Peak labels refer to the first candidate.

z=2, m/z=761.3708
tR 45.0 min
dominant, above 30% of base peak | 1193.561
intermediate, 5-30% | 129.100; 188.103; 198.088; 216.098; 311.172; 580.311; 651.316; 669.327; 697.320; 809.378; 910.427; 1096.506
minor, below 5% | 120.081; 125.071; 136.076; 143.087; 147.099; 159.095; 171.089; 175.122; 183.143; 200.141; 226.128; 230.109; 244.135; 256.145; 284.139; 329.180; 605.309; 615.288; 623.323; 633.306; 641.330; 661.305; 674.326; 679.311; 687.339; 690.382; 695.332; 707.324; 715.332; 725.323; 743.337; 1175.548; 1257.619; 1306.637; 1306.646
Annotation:
| m/z | ion |
|---|---|
| 175.122 | y1 +R |
| 580.311 | y4 +YLE |
| 695.332 | y5 +D |
| 809.378 | y6 +N |
| 910.427 | y7 +T |
| 1096.506 | y8 +W |
| 1193.561 | y9 +P |
| 1306.646 | y10 +L |
| 216.098 | b2 +NT |
| 329.180 | b3 +L |
| 1175.548 | y9-H2O |
| 198.088 | b2-H2O |
| 311.172 | b3-H2O |
| 188.103 | a2 |
| 256.145 | internal-PW-CO |
| 284.139 | internal-PW |
| 136.076 | imm. Y |
Sequences that fit:
1. NTLPWTNDYLER 99%
Formula: C68H100N18O22
Calculated monoisotopic mass: 1520.7260 Da
Precursor mass error: +0.7 ppm
Matched intensity: 72%
Bond coverage: 8 of 11
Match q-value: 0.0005
Neutral mass: 1520.727 Da
Order not fixed by the main ion series: N1-T2, Y9-E11

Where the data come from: Proteins were digested with trypsin.